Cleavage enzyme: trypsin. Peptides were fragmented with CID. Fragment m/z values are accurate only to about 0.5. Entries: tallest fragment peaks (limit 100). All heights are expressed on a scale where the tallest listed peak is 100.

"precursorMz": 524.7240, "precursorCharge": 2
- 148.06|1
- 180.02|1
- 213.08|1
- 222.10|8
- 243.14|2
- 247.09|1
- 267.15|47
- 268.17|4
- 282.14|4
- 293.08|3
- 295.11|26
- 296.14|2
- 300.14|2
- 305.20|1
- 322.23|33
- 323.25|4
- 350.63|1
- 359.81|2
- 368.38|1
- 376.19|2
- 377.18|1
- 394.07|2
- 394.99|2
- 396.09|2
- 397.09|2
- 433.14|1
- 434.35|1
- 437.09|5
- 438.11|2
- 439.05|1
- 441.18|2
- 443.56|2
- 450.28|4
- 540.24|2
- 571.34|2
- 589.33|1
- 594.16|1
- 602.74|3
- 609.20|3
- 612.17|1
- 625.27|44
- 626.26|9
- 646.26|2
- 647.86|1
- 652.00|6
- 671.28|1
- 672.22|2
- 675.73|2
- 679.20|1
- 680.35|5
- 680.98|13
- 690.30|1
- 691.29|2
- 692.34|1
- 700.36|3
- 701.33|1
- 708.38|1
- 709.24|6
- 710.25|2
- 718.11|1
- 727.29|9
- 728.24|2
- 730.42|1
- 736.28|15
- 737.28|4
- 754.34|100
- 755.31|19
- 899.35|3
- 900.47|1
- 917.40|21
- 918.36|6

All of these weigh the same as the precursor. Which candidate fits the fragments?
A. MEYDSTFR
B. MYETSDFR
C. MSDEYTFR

Answer: B
Per candidate, the matched b and y ions number 6 for A, 9 for B and 4 for C.

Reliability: 99%
Fragment annotation:
mz,ion
267.15,a2
295.11,b2
322.23,y2
437.09,y3
438.11,y3 isotope
625.27,y5
626.26,y5 isotope
709.24,b6-H2O
710.25,b6-H2O isotope
727.29,b6
728.24,b6 isotope
736.28,y6-H2O
754.34,y6
755.31,y6 isotope
899.35,y7-H2O
900.47,y7-H2O isotope
917.40,y7
918.36,y7 isotope